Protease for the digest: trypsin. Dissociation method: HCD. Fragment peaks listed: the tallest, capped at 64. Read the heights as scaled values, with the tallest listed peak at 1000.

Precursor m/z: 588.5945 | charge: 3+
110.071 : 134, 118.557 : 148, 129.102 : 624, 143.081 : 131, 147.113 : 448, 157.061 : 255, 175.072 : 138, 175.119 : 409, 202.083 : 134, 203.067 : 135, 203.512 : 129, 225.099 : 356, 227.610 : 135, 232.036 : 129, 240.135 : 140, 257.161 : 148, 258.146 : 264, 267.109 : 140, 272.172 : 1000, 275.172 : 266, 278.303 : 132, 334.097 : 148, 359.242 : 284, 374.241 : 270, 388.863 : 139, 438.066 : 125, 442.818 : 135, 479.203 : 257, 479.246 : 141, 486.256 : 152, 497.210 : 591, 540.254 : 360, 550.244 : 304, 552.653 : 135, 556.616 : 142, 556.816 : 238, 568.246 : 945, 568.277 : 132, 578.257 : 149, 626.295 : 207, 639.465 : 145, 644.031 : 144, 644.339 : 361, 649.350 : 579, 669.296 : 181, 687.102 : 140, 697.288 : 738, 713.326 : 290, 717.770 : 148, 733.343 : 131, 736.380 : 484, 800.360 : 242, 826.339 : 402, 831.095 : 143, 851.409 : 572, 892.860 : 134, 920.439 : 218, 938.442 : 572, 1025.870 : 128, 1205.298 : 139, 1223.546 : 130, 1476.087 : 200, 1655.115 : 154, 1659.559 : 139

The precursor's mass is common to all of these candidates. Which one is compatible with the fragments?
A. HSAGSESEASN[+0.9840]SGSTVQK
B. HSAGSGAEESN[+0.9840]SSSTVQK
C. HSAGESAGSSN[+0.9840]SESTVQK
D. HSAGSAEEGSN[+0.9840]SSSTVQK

Choice B, HSAGSGAEESN[+0.9840]SSSTVQK.

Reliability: confident
Identified fragments: 147.113 (y1), 275.172 (y2), 374.241 (y3), 649.350 (y6), 736.380 (y7), 851.409 (y8), 938.442 (y9), 225.099 (b2), 497.210 (b6), 568.246 (b7), 697.288 (b8), 826.339 (b9), 129.102 (y1-H2O), 257.161 (y2-H2O), 258.146 (y2-NH3), 920.439 (y9-H2O), 479.203 (b6-H2O), 550.244 (b7-H2O), 540.254 (a7), 669.296 (a8), 157.061 (int. SS-H2O), 175.072 (int. SS), 202.083 (int. GSG), 203.067 (int. SN[+0.9840]), 110.071 (imm(H))